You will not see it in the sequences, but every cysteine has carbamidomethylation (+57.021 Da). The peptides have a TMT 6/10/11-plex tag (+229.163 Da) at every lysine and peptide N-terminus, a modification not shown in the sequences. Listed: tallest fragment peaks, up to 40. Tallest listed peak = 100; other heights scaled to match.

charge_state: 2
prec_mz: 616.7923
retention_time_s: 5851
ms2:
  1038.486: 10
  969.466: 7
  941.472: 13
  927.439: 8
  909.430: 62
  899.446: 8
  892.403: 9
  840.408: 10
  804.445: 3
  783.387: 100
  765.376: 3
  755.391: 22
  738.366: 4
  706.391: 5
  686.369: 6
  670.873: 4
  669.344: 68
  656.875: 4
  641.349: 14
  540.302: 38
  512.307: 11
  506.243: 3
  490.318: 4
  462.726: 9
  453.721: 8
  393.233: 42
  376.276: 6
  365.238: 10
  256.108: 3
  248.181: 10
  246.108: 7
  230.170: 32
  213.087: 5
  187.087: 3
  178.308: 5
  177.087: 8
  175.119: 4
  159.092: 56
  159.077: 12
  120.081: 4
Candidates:
1) YFENWSAS | 0.99
PTMs: only the fixed ones
Formula: C55[13C]4H78N11[15N]O17
Calculated monoisotopic mass: 1231.5712 Da
Bond coverage: 6 of 7
Peptide ends: one end was not made by the enzyme
Fragment annotation: 120.081 = imm(F); 159.077 = y2-H2O; 159.092 = imm(W); 177.087 = y2; 230.170 = intact tag; 246.108 = y3-H2O; 365.238 = a1; 393.233 = b1; 512.307 = a2; 540.302 = b2; 641.349 = a3; 669.344 = b3; 755.391 = a4; 765.376 = b4-H2O; 783.387 = b4; 941.472 = a5; 969.466 = b5; 1038.486 = b6-H2O

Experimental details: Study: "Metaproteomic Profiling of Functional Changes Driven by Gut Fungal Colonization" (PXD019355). The sample was sourced from Mus musculus. The sample: material: jejunal tissue. Proteolytic enzyme: trypsin. Instrument and fragmentation method: Orbitrap Fusion Lumos, HCD.